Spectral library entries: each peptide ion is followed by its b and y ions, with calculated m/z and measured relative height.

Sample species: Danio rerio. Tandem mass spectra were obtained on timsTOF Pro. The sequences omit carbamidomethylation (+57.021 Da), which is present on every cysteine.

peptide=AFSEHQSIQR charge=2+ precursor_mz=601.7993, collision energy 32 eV
416.262 (533) [y3]
435.187 (76) [b4]
503.294 (423) [y4]
572.246 (483) [b5]
631.352 (999) [y5]
700.305 (584) [b6]
768.411 (381) [y6]
787.337 (271) [b7]
897.454 (372) [y7]
984.486 (76) [y8]

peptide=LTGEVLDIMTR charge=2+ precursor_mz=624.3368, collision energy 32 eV
276.167 (440) [y2]
401.203 (511) [b4]
407.207 (511) [y3]
500.271 (226) [b5]
520.291 (274) [y4]
613.356 (250) [b6]
635.318 (511) [y5]
748.402 (500) [y6]
847.471 (999) [y7]
976.513 (357) [y8]
1033.535 (321) [y9]
1134.582 (107) [y10]

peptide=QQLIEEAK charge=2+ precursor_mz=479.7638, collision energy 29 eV
218.150 (289) [y2]
257.124 (134) [b2]
347.193 (325) [y3]
370.208 (112) [b3]
476.235 (999) [y4]
483.293 (41) [b4]
589.319 (633) [y5]
612.335 (164) [b5]
702.403 (366) [y6]
741.378 (79) [b6]
812.415 (106) [b7]
830.462 (106) [y7]

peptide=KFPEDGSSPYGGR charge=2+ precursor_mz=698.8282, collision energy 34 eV
276.171 (624) [b2]
452.225 (312) [y4]
549.278 (833) [y5]
617.293 (791) [b5]
636.310 (916) [y6]
723.342 (229) [y7]
780.363 (541) [y8]
848.378 (916) [b8]
895.390 (916) [y9]
1024.433 (458) [y10]
1121.486 (229) [y11]
1268.554 (999) [y12]

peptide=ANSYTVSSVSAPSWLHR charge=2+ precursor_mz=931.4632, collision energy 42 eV
636.299 (807) [b6]
723.331 (192) [b7]
795.426 (999) [y6]
866.463 (403) [y7]
953.495 (230) [y8]
1052.564 (346) [y9]
1139.596 (634) [y10]
1226.628 (596) [y11]

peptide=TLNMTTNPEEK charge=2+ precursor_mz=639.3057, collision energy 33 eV
329.182 (999) [b3]
460.222 (256) [b4]
502.251 (929) [y4]
616.294 (976) [y5]
662.318 (929) [b6]
717.341 (999) [y6]
818.389 (232) [y7]
949.430 (558) [y8]
1063.472 (581) [y9]

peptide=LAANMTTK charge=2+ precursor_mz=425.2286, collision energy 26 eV
248.160 (201) [y2]
349.208 (693) [y3]
370.208 (89) [b4]
480.249 (508) [y4]
594.292 (902) [y5]
602.297 (72) [b6]
665.329 (999) [y6]
736.366 (443) [y7]

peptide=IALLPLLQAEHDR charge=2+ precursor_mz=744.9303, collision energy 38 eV
298.213 (999) [b3]
411.297 (78) [b4]
427.205 (98) [y3]
508.349 (183) [b5]
556.247 (191) [y4]
621.433 (187) [b6]
627.284 (113) [y5]
755.343 (156) [y6]
868.427 (191) [y7]
981.511 (35) [y8]
1078.564 (35) [y9]
1191.648 (78) [y10]

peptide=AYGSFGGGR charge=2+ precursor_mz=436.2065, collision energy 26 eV
235.108 (80) [b2]
289.162 (90) [y3]
292.129 (153) [b3]
346.183 (226) [y4]
493.252 (200) [y5]
580.284 (203) [y6]
637.305 (999) [y7]
800.369 (47) [y8]

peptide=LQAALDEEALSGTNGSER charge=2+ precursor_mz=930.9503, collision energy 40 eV
242.150 (522) [b2]
313.187 (597) [b3]
384.224 (373) [b4]
448.215 (671) [y4]
562.258 (373) [y5]
612.335 (567) [b6]
720.327 (492) [y7]
741.378 (731) [b7]
807.359 (731) [y8]
870.420 (626) [b8]
920.443 (999) [y9]
941.457 (388) [b9]
1054.542 (716) [b10]
1120.523 (268) [y11]

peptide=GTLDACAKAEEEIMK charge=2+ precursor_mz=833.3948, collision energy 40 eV
278.153 (288) [y2]
387.187 (666) [b4]
391.237 (303) [y3]
520.280 (999) [y4]
618.255 (303) [b6]
649.323 (333) [y5]
689.292 (802) [b7]
778.365 (651) [y6]
817.387 (166) [b8]
849.402 (303) [y7]
888.424 (530) [b9]
977.497 (711) [y8]
1017.467 (333) [b10]
1048.534 (166) [y9]
1388.636 (151) [b13]

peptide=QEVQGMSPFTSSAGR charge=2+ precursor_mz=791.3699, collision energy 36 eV
232.140 (523) [y2]
258.108 (375) [b2]
303.178 (289) [y3]
357.177 (367) [b3]
390.210 (219) [y4]
477.242 (492) [y5]
485.235 (375) [b4]
542.257 (78) [b5]
578.289 (219) [y6]
673.297 (437) [b6]
725.358 (999) [y7]
760.329 (297) [b7]
822.410 (687) [y8]
909.442 (258) [y9]
1004.451 (203) [b9]
1040.483 (468) [y10]
1097.504 (492) [y11]
1225.563 (398) [y12]
1324.631 (78) [y13]